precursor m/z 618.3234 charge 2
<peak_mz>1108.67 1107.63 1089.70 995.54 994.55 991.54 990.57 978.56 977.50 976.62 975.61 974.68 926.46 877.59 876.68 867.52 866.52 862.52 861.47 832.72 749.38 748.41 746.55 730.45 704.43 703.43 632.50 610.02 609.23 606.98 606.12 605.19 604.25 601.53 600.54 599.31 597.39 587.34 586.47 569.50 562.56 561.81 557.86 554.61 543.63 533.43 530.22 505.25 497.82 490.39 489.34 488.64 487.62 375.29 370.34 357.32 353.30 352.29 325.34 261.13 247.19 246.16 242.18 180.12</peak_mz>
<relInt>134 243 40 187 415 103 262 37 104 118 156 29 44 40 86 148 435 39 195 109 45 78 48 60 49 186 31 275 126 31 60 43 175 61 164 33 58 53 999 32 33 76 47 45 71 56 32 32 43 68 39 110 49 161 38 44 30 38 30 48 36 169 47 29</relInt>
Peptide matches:
- KIQYVNDEAR, probability 0.99
Modifications: none
Chemical formula: C53H86N16O18
Theoretical neutral mass: 1234.6306 Da
Precursor error: +1.3 ppm
Intensity explained: 50%
Bond coverage: 8 of 9
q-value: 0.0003
Order not fixed by the main ion series: A9-R10
Assignments: 242.18: b2, 246.16: y2, 357.32: y3-H2O, 370.34: b3, 375.29: y3, 490.39: y4, 497.82: y8^2, 533.43: b4, 604.25: y5, 605.19: y5 iso1, 609.23: prec-H2O^2, 632.50: b5, 703.43: y6, 704.43: y6 iso1, 746.55: b6, 861.47: b7, 862.52: b7 iso1, 866.52: y7, 867.52: y7 iso1, 990.57: b8, 991.54: b8 iso1, 994.55: y8, 995.54: y8 iso1, 1089.70: y9-H2O, 1107.63: y9, 1108.67: y9 iso1

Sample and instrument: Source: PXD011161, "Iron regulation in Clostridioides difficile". The sample derives from Clostridioides difficile 050-P50-2011. Sample conditions: material: cells (cytoplasmic proteome); genotype: wild type; treatment: high iron; dose: 15 µM iron; time: exponential growth phase; medium: Clostridium difficile minimal medium (CDMM). The digestion used trypsin. MS2 spectra: CID, acquired on LTQ Orbitrap Elite. Expect fragment mass errors of up to 0.5 m/z.